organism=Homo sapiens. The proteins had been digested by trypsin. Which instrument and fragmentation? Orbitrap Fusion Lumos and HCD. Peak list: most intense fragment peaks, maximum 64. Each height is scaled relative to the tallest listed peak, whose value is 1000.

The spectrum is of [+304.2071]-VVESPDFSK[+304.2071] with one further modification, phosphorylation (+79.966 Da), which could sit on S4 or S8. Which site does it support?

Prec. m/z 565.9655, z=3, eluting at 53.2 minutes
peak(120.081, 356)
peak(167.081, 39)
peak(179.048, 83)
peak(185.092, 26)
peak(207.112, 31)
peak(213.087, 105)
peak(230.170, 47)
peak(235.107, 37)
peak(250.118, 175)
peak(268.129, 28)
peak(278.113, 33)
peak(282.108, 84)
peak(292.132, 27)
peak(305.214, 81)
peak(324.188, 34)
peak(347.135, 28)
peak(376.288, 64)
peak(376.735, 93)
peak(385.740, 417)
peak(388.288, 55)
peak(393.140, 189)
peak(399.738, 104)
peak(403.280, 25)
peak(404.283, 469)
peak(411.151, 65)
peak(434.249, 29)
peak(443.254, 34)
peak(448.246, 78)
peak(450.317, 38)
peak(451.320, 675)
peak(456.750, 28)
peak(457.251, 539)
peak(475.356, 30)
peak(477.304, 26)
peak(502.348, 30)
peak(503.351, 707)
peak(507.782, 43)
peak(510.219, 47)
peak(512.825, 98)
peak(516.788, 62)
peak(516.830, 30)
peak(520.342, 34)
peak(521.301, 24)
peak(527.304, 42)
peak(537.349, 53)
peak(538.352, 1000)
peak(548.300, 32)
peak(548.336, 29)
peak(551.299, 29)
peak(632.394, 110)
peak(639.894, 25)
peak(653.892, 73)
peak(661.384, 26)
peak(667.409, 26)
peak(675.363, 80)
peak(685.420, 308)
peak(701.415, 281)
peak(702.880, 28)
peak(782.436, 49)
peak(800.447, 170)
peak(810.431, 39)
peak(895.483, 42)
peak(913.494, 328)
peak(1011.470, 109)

Assigned site S4: [+304.2071]-VVES[+79.9663]PDFSK[+304.2071]. Evidence: y2 at 538.352, y3 at 685.420 and y4 at 800.447. Fits S4. Does not fit S8.

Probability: 99%
Fragment assignments: 120.081 imm F; 185.092 internal-PD-CO; 207.112 internal-FS-CO; 213.087 internal-PD; 235.107 internal-FS; 305.214 whole tag; 376.288 a1; 404.283 b1; 451.320 y1; 475.356 a2; 503.351 b2; 520.342 y2-H2O; 538.352 y2; 632.394 b3; 667.409 y3-H2O; 685.420 y3; 701.415 b4-H3PO4; 782.436 y4-H2O; 800.447 y4; 913.494 b6-H3PO4; 1011.470 b6